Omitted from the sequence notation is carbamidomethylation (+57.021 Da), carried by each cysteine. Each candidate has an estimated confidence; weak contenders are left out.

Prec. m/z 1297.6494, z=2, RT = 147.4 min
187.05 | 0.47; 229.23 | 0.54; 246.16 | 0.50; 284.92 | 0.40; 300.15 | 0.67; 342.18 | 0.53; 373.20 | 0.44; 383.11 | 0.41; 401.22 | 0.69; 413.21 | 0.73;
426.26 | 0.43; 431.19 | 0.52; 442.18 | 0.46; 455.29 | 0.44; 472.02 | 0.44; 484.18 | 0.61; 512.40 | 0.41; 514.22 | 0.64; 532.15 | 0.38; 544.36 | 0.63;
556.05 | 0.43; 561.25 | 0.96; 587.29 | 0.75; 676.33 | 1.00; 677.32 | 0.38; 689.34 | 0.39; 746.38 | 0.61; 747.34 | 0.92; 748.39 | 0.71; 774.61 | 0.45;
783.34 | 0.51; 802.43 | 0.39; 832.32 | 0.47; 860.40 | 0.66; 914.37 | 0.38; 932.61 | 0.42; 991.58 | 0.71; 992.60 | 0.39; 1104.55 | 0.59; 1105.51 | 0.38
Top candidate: LDIATGETIEFAEVLM(+15.99)VANGEEVK (90%)
Mods: oxidation on M16
Theoretical neutral mass: 2593.2833 Da
Error: +0.4 ppm
Order not shown by the fragments: L1-D2, G6-I9, E10-V17, A18-N19, G20-E22, V23-K24
Peaks accounted for: 246.16: y2 | 561.25: y5 | 746.38: y7 | 229.23: b2 | 342.18: b3 | 413.21: b4 | 514.22: b5 | 914.37: b9 | 783.34: b8-H2O

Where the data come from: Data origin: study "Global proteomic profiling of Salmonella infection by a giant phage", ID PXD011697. Sample details: organism: Salmonella enterica serovar Typhimurium; material: cells; medium: M9CA medium with glucose. The peptides result from digestion with trypsin. Measurements were performed with Orbitrap Fusion Lumos as the instrument. Fragments were measured at unit resolution, so match them within 0.5 m/z.